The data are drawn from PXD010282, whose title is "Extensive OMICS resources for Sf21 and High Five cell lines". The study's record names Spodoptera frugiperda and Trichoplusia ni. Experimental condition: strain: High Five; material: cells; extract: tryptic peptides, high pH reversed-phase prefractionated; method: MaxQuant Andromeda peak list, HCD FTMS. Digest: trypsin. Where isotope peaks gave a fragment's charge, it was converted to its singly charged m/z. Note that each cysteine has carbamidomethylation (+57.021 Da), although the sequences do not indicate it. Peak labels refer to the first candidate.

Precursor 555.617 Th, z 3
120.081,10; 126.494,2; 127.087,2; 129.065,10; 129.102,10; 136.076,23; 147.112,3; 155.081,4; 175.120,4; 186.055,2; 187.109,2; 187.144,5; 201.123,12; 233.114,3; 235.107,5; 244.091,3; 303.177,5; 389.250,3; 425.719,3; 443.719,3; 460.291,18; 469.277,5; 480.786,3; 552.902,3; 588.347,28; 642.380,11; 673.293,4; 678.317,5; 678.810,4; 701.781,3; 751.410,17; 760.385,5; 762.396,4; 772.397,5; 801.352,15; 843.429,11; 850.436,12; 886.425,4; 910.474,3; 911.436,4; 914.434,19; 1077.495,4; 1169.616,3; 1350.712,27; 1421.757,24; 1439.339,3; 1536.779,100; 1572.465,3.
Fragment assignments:
- y1 +R, 175.120
- y3 +TI, 389.250
- y4 +A, 460.291
- y5 +Q, 588.347
- y6 +Y, 751.410
- y11, 1350.712
- y12 +A, 1421.757
- y13 +D, 1536.779
- b2 +GA, 129.065
- b3 +D, 244.091
- b7, 673.293
- b8 +Q, 801.352
- b9 +L, 914.434
- b10 +Y, 1077.495
- y13-17^2, 760.385
- Y immonium, 136.076
Peptide: GADADRSQLYQATIR, confident, 99%
Modified residues: none | Explained intensity: 66% | Neutral mass: 1663.829 Da | Residues the ladder does not order: G1-A2, D5-S7, T13-I14